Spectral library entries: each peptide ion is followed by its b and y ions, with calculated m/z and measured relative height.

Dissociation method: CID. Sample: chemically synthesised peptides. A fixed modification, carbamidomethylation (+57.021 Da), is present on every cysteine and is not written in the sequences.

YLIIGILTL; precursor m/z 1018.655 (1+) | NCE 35
390.239 Th / 7 "b3"
503.323 Th / 9 "b4"
516.339 Th / 5 "y5"
560.344 Th / 38 "b5"
629.423 Th / 18 "y6"
673.428 Th / 84 "b6"
742.507 Th / 6 "y7"
786.512 Th / 73 "b7"
887.560 Th / 100 "b8"

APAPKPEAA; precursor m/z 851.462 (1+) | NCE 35
337.187 Th / 4 "b4"
387.187 Th / 46 "y4"
465.282 Th / 16 "b5"
515.282 Th / 7 "y5"
612.335 Th / 100 "y6"
683.372 Th / 26 "y7"
691.377 Th / 16 "b7"
762.414 Th / 23 "b8"
780.425 Th / 6 "y8"

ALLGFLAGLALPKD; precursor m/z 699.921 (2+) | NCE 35
262.140 Th / 8 "y2"
298.213 Th / 2 "b3"
355.234 Th / 1 "b4"
357.213 Th / 1 "y7^2"
359.193 Th / 62 "y3"
472.277 Th / 43 "y4"
502.302 Th / 5 "b5"
522.808 Th / 1 "y10^2"
543.314 Th / 12 "y5"
551.319 Th / 2 "y11^2"
607.861 Th / 11 "y12^2"
615.386 Th / 13 "b6"
633.403 Th / 35 "b13^2"
656.398 Th / 12 "y6"
664.403 Th / 5 "y13^2"
686.424 Th / 13 "b7"
713.419 Th / 17 "y7"
743.445 Th / 5 "b8"
784.456 Th / 14 "y8"
856.529 Th / 13 "b9"
897.540 Th / 10 "y9"
927.566 Th / 59 "b10"
1040.650 Th / 100 "b11"
1044.609 Th / 3 "y10"
1101.630 Th / 8 "y11"
1137.703 Th / 6 "b12"
1214.714 Th / 2 "y12"

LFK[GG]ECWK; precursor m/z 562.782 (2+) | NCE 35
261.160 Th / 16 "b2"
333.192 Th / 9 "y2"
432.705 Th / 55 "y5^2"
489.729 Th / 3 "b6^2"
493.223 Th / 19 "y3"
503.298 Th / 42 "b3"
506.239 Th / 100 "y6^2"
622.265 Th / 54 "y4"
632.340 Th / 8 "b4"
792.371 Th / 5 "b5"
864.403 Th / 100 "y5"
978.450 Th / 15 "b6"
1011.472 Th / 7 "y6"

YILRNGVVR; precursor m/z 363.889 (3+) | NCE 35
274.187 Th / 3 "y2"
277.155 Th / 10 "b2"
350.714 Th / 3 "y6^2"
407.256 Th / 100 "y7^2"
463.798 Th / 8 "y8^2"

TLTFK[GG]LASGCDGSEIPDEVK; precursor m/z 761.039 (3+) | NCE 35
215.139 Th / 1 "b2"
245.629 Th / 1 "y4^2"
246.181 Th / 3 "y2"
294.155 Th / 3 "y5^2"
316.187 Th / 3 "b3"
350.697 Th / 2 "y6^2"
353.200 Th / 2 "b5^2"
375.224 Th / 3 "y3"
415.219 Th / 2 "y7^2"
445.261 Th / 4 "b7^2"
458.735 Th / 3 "y8^2"
463.255 Th / 2 "b4"
487.245 Th / 3 "y9^2"
488.777 Th / 3 "b8^2"
490.251 Th / 3 "y4"
517.287 Th / 2 "b9^2"
544.759 Th / 3 "y10^2"
587.304 Th / 100 "y5"
597.303 Th / 6 "b10^2"
624.774 Th / 11 "y11^2"
653.285 Th / 25 "y12^2"
654.816 Th / 12 "b11^2"
683.327 Th / 17 "b12^2"
696.801 Th / 47 "y13^2"
700.388 Th / 32 "y6"
705.393 Th / 19 "b5"
726.843 Th / 11 "b13^2"
732.320 Th / 33 "y14^2"
788.862 Th / 9 "y15^2"
791.364 Th / 31 "b14^2"
818.477 Th / 14 "b6"
829.430 Th / 25 "y7"
847.906 Th / 32 "b15^2"
889.514 Th / 25 "b7"
896.433 Th / 3 "b16^2"
909.931 Th / 22 "y16^2"
916.462 Th / 8 "y8"
953.946 Th / 6 "b17^2"
973.484 Th / 13 "y9"
976.546 Th / 24 "b8"
983.465 Th / 21 "y17^2"
1018.467 Th / 10 "b18^2"
1033.568 Th / 43 "b9"
1068.002 Th / 5 "b19^2"
1088.511 Th / 7 "y10"
1090.531 Th / 3 "y19^2"
1193.598 Th / 2 "b10"
1248.541 Th / 2 "y11"
1305.563 Th / 1 "y12"
1308.625 Th / 1 "b11"
1365.647 Th / 2 "b12"
1392.595 Th / 1 "y13"
1581.721 Th / 2 "b14"

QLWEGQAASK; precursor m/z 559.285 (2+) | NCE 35
234.145 Th / 35 "y2"
242.150 Th / 21 "b2"
252.642 Th / 2 "y5^2"
281.153 Th / 5 "y6^2"
305.182 Th / 27 "y3"
376.219 Th / 56 "y4"
428.229 Th / 16 "b3"
438.714 Th / 88 "y8^2"
495.256 Th / 6 "y9^2"
504.278 Th / 16 "y5"
561.299 Th / 2 "y6"
614.293 Th / 3 "b5"
690.342 Th / 100 "y7"
742.352 Th / 3 "b6"
813.389 Th / 3 "b7"
876.421 Th / 90 "y8"
884.426 Th / 5 "b8"
971.458 Th / 13 "b9"
989.505 Th / 5 "y9"

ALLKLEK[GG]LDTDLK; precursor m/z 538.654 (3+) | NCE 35
185.128 Th / 9 "b2"
260.197 Th / 18 "y2"
298.213 Th / 3 "b3"
455.790 Th / 6 "b7^2"
473.764 Th / 9 "y7^2"
476.271 Th / 6 "y4"
512.332 Th / 8 "b8^2"
569.845 Th / 4 "b9^2"
591.298 Th / 13 "y5"
594.827 Th / 3 "y9^2"
620.369 Th / 4 "b10^2"
658.875 Th / 21 "y10^2"
668.434 Th / 17 "b6"
677.882 Th / 47 "b11^2"
704.383 Th / 11 "y6"
715.417 Th / 100 "y11^2"
734.424 Th / 2 "b12^2"
771.959 Th / 5 "y12^2"